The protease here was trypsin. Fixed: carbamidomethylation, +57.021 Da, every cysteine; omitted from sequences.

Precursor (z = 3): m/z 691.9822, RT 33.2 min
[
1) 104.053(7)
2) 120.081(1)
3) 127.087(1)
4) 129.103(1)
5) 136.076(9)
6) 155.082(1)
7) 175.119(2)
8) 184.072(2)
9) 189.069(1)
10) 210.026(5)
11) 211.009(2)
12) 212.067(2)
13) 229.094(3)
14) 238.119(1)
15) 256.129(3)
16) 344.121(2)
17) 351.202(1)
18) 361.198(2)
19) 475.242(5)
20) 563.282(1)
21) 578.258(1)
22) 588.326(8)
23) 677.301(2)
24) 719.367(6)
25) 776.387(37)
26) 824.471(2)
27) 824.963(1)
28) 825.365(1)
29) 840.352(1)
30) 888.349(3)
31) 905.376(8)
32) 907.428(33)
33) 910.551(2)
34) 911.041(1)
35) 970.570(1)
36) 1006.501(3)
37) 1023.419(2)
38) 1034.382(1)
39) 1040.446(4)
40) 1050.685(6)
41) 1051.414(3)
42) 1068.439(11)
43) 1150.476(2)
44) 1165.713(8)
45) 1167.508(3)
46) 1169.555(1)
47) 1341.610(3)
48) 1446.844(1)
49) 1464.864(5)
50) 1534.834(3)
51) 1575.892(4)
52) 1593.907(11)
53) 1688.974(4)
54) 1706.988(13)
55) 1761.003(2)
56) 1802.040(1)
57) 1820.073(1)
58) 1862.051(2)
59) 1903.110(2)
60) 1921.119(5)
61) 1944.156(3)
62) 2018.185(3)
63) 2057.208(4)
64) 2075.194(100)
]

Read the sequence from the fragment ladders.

For the precursor at m/z 691.9822 in charge state 3+, the neutral mass is 2072.925 Da.

Reading from the C-terminal end, the y series starts at water plus a proton (19.018):
y1 175.119: +156.101 = R
y2 361.198: +186.079 = W
y3 475.242: +114.044 = N
y4 588.326: +113.084 = L/I
y5 719.367: +131.041 = M
y6 776.387: +57.020 = G
y7 907.428: +131.041 = M
y8 1006.501: +99.073 = V
y9 1169.555: +163.054 = Y
y11 1341.610: +172.055 = a gap consistent with D + G
Last y ion to whole peptide (MH+): 732.32 = a gap, left open

Beginning at a proton (1.007), read the b ions from the N-terminus:
b2 229.094: +228.087 = a gap consistent with M + P, or N + N
b3 344.121: +115.027 = a gap consistent with D
b ion 905.376: +561.255 = a gap, left open
b ion 1068.439: +163.063 = Y
b ion 1167.508: +99.069 = V

b 344.121 plus y 1341.610 differs from the neutral mass plus two protons by 389.21 = a gap, left open

Partial sequence: [gap 228.087][gap 115.027][gap 389.21][gap 172.055]YVMGMLNWR. L = Leu or Ile.

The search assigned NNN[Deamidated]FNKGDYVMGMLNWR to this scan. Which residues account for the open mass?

- NN: calculated 228.086, observed 228.087
- N[Deamidated]: calculated 115.027, observed 115.027
- FNK: calculated 389.206, observed 389.21
- GD: calculated 172.048, observed 172.055
Its calculated mass is 2072.920 Da, and the precursor gives 2072.925.

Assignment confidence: 95%
Annotation: 175.119 [y1] | 361.198 [y2] | 475.242 [y3] | 588.326 [y4] | 719.367 [y5] | 776.387 [y6] | 907.428 [y7] | 1006.501 [y8] | 1169.555 [y9] | 1341.610 [y11] | 229.094 [b2] | 344.121 [b3] | 905.376 [b8] | 1068.439 [b9] | 1167.508 [b10] | 212.067 [b2-NH3] | 888.349 [b8-NH3] | 1051.414 [b9-NH3] | 1150.476 [b10-NH3] | 1040.446 [a9] | 189.069 [MG internal] | 104.053 [imm M] | 120.081 [imm F] | 136.076 [imm Y]